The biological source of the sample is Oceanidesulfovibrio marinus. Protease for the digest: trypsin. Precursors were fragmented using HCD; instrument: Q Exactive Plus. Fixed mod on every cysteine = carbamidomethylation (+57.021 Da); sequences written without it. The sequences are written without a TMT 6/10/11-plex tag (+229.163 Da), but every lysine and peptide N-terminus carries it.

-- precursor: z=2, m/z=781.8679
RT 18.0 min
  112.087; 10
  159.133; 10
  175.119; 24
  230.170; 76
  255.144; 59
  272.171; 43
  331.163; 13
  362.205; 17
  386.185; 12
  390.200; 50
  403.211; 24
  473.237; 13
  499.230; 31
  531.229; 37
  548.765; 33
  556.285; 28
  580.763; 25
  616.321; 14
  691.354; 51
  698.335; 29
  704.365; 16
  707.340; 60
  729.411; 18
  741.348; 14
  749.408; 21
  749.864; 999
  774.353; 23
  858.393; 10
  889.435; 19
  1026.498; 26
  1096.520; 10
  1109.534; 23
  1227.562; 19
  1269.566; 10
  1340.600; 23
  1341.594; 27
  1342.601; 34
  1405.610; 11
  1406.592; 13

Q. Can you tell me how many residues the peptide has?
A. Number of residues: 10.

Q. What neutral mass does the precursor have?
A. Evaluating 2 × (m/z − 1.00728) gives 1561.721 Da.

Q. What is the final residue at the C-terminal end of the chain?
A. Arginine, written R.

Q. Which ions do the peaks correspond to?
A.
m/z 175.119: y1
m/z 272.171: y2
m/z 403.211: y3
m/z 616.321: y5
m/z 729.411: y6
m/z 889.435: y7
m/z 1026.498: y8
m/z 390.200: b1
m/z 531.229: b6++
m/z 580.763: b7++
m/z 255.144: y2-NH3
m/z 386.185: y3-NH3
m/z 1109.534: y9-CH4SO
m/z 473.237: b2-CH4SO
m/z 1096.520: b7-CH4SO
m/z 1227.562: b8-CH4SO
m/z 362.205: a1
m/z 749.864: prec-CH4SO++
m/z 112.087: imm(R-NH3)
m/z 230.170: whole tag

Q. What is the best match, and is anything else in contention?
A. CM[+15.9949]HCINVMPR [confident, 99%]

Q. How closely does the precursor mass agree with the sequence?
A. By calculation the m/z is 781.8667, which means an error of +1.5 ppm.

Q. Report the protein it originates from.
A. Dissimilatory-type sulfite reductase subunit alpha (dsrA, A0A6P1ZMT0), residues 306 to 315.

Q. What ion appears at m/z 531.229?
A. m/z 531.229 corresponds to b6++, i.e. the first 6 residues (CMHCIN), charge 2+.